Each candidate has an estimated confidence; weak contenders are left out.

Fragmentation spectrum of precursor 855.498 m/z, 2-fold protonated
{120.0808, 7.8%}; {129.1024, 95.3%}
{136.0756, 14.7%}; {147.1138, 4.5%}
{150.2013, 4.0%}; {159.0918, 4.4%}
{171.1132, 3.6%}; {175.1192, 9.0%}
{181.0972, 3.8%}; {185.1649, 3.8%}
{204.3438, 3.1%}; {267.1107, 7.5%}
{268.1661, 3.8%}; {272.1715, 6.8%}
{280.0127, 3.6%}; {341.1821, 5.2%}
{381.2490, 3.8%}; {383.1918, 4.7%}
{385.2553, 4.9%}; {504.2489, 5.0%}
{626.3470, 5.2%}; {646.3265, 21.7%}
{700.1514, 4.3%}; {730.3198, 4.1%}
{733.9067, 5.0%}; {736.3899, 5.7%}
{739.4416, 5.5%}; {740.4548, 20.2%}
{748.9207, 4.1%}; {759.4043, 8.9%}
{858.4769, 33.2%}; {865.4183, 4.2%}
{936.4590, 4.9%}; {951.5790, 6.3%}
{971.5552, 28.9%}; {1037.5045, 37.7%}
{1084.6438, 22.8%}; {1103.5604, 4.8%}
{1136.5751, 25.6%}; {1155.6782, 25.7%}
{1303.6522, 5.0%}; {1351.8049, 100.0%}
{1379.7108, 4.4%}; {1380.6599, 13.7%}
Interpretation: TEKPVALIVLAAGQGSR - 99%
Elemental formula: C75H132N22O23
Theoretical neutral mass: 1708.9836 Da
Matched intensity: 51%
Backbone bonds with an ion: 10 of 16
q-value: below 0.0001
Source protein: Bifunctional protein GlmU (glmU, A1AZN6)
Protein positions: 2-18
Species: Paracoccus denitrificans
Neutral mass: 1708.981 Da
Order not shown by the fragments: T1-E2, P4-V5, G13-S16
Explained peaks:
{120.0808, 7.8%} ?; {129.1024, 95.3%} ?
{136.0756, 14.7%} ?; {147.1138, 4.5%} ?
{150.2013, 4.0%} ?; {159.0918, 4.4%} ?
{171.1132, 3.6%} internal VA; {175.1192, 9.0%} y1
{181.0972, 3.8%} ?; {185.1649, 3.8%} ?
{204.3438, 3.1%} ?; {267.1107, 7.5%} ?
{268.1661, 3.8%} internal PVA; {272.1715, 6.8%} ?
{280.0127, 3.6%} ?; {341.1821, 5.2%} b3-H2O
{381.2490, 3.8%} internal PVAL; {383.1918, 4.7%} ?
{385.2553, 4.9%} ?; {504.2489, 5.0%} y5
{626.3470, 5.2%} b6; {646.3265, 21.7%} y7
{700.1514, 4.3%} ?; {730.3198, 4.1%} ?
{733.9067, 5.0%} ?; {736.3899, 5.7%} ?
{739.4416, 5.5%} b7; {740.4548, 20.2%} y15++
{748.9207, 4.1%} ?; {759.4043, 8.9%} y8
{858.4769, 33.2%} y9; {865.4183, 4.2%} ?
{936.4590, 4.9%} ?; {951.5790, 6.3%} b9
{971.5552, 28.9%} y10; {1037.5045, 37.7%} ?
{1084.6438, 22.8%} y11; {1103.5604, 4.8%} ?
{1136.5751, 25.6%} ?; {1155.6782, 25.7%} y12
{1303.6522, 5.0%} ?; {1351.8049, 100.0%} y14
{1379.7108, 4.4%} ?; {1380.6599, 13.7%} ?
Likely interfering peptide: GSGQGWVTAEYGMLPR/2 at m/z 854.91, with y2 272.1715, y3 385.2553, y7 865.4183, y8 936.4590, y9 1037.5045, y10 1136.5751

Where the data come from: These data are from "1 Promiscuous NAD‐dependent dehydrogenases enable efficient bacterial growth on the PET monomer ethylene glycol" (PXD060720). The sample comes from Paracoccus denitrificans SD1. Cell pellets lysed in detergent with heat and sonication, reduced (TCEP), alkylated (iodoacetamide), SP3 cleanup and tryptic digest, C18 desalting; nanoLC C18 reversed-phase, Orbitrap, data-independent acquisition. Conditions of this sample: material: cells. Cleaved with trypsin. Note that the data were acquired on Orbitrap Exploris 480 with HCD fragmentation.